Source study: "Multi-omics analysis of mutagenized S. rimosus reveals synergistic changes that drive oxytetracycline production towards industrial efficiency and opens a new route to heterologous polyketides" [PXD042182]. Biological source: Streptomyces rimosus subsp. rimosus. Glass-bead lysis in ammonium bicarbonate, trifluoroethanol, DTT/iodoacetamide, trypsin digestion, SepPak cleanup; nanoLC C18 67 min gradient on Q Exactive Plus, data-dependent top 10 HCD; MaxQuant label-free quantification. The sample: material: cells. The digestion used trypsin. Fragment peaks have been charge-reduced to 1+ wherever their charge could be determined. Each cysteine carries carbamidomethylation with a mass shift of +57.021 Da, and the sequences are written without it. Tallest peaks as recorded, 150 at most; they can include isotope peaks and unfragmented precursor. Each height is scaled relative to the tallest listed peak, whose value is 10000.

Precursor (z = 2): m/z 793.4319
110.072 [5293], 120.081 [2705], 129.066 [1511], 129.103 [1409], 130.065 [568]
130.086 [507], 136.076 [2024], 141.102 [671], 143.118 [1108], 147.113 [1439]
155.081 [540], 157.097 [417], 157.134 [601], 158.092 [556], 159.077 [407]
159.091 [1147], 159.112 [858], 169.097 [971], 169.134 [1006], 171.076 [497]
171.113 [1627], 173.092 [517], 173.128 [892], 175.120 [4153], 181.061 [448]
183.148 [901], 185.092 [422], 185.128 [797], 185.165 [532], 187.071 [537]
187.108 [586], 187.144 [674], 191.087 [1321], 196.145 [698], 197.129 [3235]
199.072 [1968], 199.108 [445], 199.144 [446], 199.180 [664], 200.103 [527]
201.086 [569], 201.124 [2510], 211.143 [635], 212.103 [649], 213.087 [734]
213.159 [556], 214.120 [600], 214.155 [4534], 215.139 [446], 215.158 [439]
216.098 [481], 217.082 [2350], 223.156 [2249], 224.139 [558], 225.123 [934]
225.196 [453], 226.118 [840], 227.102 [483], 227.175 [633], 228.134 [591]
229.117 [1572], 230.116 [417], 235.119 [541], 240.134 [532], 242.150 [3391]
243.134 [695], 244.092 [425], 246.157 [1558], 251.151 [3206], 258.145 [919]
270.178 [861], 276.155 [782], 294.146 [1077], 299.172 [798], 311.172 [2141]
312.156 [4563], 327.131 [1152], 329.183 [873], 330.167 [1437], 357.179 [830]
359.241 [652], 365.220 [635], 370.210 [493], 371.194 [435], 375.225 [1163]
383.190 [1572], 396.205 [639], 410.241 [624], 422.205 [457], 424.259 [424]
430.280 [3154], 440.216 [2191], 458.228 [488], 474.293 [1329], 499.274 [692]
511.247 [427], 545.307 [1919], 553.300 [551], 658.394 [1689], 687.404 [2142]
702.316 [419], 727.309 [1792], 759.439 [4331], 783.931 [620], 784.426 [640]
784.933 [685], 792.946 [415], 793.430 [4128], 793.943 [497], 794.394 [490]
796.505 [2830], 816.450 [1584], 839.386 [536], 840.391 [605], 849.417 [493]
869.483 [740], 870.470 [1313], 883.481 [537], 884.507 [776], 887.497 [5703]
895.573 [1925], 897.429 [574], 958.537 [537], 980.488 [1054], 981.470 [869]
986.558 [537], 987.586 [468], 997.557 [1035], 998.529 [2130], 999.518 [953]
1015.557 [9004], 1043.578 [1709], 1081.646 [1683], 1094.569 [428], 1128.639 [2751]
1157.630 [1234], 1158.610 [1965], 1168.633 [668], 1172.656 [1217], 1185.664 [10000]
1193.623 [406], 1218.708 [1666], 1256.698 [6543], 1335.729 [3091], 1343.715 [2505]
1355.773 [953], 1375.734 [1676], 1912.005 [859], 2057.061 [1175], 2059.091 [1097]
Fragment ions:
129.066	internal AG
143.118	internal GL-CO
157.134	internal IA-CO
158.092	y1-NH3
159.077	internal DA-CO
171.113	internal GL
173.128	internal SI-CO
175.120	y1
185.128	internal IA
187.071	internal DA
187.144	internal TL-CO
197.129	internal TL-H2O
199.072	b2-H2O
201.124	internal SI
212.103	internal QT-H2O
214.155	internal LQ-CO
215.139	internal TL
215.158	internal LQ-CO 13C
217.082	b2
229.117	internal LD
230.116	internal QT
242.150	internal LQ
246.157	y2
299.172	internal GLQ
312.156	b3-H2O
329.183	internal SIAG
330.167	b3
359.241	y3
370.210	internal LQQ
371.194	internal DALA
383.190	b4-H2O
430.280	y4
440.216	b5-H2O
458.228	b5
499.274	y9-H2O²⁺
545.307	y5
553.300	b6-H2O
658.394	y6
759.439	y7
793.430	p²⁺
869.483	y8-H2O
870.470	y8-NH3
887.497	y8
998.529	y9-NH3
1015.557	y9
1128.639	y10
1168.633	y11-NH3
1185.664	y11
1256.698	y12
Leading candidate: ESIAGLQQTLDALAR (near certain, 99%)
Mods: none
Formula: C67H116N20O24
Calculated mass: 1584.8471 Da
Intensity explained: 51%
Bonds covered: 13 of 14
Organism: Streptomyces rimosus
Neutral mass: 1584.849 Da
Stretches of unproven order: E1-S2